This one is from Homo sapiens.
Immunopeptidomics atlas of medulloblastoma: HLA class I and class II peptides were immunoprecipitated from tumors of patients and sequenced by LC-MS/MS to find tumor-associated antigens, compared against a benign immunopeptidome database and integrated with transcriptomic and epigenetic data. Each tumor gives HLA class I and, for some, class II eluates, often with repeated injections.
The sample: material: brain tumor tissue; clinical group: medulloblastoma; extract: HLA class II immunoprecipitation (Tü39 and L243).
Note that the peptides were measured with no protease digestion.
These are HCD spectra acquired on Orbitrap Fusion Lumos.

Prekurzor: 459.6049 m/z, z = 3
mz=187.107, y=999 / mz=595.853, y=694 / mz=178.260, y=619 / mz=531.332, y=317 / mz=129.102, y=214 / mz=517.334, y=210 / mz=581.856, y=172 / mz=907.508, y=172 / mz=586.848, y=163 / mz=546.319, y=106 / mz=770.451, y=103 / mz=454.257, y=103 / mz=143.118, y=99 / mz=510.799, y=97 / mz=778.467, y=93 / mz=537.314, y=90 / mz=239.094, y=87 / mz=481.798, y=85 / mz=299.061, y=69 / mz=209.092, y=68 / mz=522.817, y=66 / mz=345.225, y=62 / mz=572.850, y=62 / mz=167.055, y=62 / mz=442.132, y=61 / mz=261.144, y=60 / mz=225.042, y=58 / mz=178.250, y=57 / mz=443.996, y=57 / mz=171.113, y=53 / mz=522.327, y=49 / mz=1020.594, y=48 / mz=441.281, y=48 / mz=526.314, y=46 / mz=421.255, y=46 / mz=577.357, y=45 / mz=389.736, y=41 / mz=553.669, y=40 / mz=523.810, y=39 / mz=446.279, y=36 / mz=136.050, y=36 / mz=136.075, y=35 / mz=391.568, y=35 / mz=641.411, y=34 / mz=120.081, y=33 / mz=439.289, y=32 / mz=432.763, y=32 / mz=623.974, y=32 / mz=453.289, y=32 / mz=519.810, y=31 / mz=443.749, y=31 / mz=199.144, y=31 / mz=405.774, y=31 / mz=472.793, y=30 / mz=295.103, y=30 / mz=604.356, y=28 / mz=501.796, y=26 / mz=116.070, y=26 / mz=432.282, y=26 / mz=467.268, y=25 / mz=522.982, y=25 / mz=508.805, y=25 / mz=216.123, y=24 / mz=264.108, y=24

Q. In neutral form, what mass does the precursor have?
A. From (m/z − 1.00728) × 3 we get 1375.793 Da.

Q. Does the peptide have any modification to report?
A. Negative.

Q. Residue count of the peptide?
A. Number of residues: 13.

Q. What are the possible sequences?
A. GLIHRKTVGVEPA
Reliability: almost certain
Could also be: none in contention

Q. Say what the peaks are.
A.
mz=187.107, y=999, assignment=y2 / mz=595.853, y=694, assignment=b11^2 / mz=178.260, y=619, assignment=? / mz=531.332, y=317, assignment=b10^2 / mz=129.102, y=214, assignment=? / mz=517.334, y=210, assignment=? / mz=581.856, y=172, assignment=? / mz=907.508, y=172, assignment=? / mz=586.848, y=163, assignment=b11-18^2 / mz=546.319, y=106, assignment=? / mz=770.451, y=103, assignment=? / mz=454.257, y=103, assignment=? / mz=143.118, y=99, assignment=a2 / mz=510.799, y=97, assignment=? / mz=778.467, y=93, assignment=? / mz=537.314, y=90, assignment=? / mz=239.094, y=87, assignment=? / mz=481.798, y=85, assignment=b9^2 / mz=299.061, y=69, assignment=? / mz=209.092, y=68, assignment=? / mz=522.817, y=66, assignment=b10-17^2 / mz=345.225, y=62, assignment=? / mz=572.850, y=62, assignment=? / mz=167.055, y=62, assignment=? / mz=442.132, y=61, assignment=? / mz=261.144, y=60, assignment=? / mz=225.042, y=58, assignment=? / mz=178.250, y=57, assignment=? / mz=443.996, y=57, assignment=? / mz=171.113, y=53, assignment=b2 / mz=522.327, y=49, assignment=b10-18^2 / mz=1020.594, y=48, assignment=? / mz=441.281, y=48, assignment=? / mz=526.314, y=46, assignment=? / mz=421.255, y=46, assignment=b4 / mz=577.357, y=45, assignment=b5 / mz=389.736, y=41, assignment=? / mz=553.669, y=40, assignment=? / mz=523.810, y=39, assignment=? / mz=446.279, y=36, assignment=? / mz=136.050, y=36, assignment=? / mz=136.075, y=35, assignment=? / mz=391.568, y=35, assignment=? / mz=641.411, y=34, assignment=? / mz=120.081, y=33, assignment=? / mz=439.289, y=32, assignment=? / mz=432.763, y=32, assignment=? / mz=623.974, y=32, assignment=? / mz=453.289, y=32, assignment=b8^2 / mz=519.810, y=31, assignment=? / mz=443.749, y=31, assignment=? / mz=199.144, y=31, assignment=? / mz=405.774, y=31, assignment=? / mz=472.793, y=30, assignment=b9-18^2 / mz=295.103, y=30, assignment=? / mz=604.356, y=28, assignment=? / mz=501.796, y=26, assignment=? / mz=116.070, y=26, assignment=? / mz=432.282, y=26, assignment=? / mz=467.268, y=25, assignment=? / mz=522.982, y=25, assignment=? / mz=508.805, y=25, assignment=? / mz=216.123, y=24, assignment=? / mz=264.108, y=24, assignment=?

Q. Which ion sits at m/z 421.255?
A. m/z 421.255 is b4: the first 4 residues (GLIH), charge 1+.

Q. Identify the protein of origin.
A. Large ribosomal subunit protein eL28 (RPL28, P46779), residues 42 to 54.

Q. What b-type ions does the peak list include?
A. b2, b4, b5, b8, b9, b10 and b11.

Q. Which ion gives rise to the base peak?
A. m/z 187.107 is due to y2, that is, the last 2 residues (PA), charge 1+.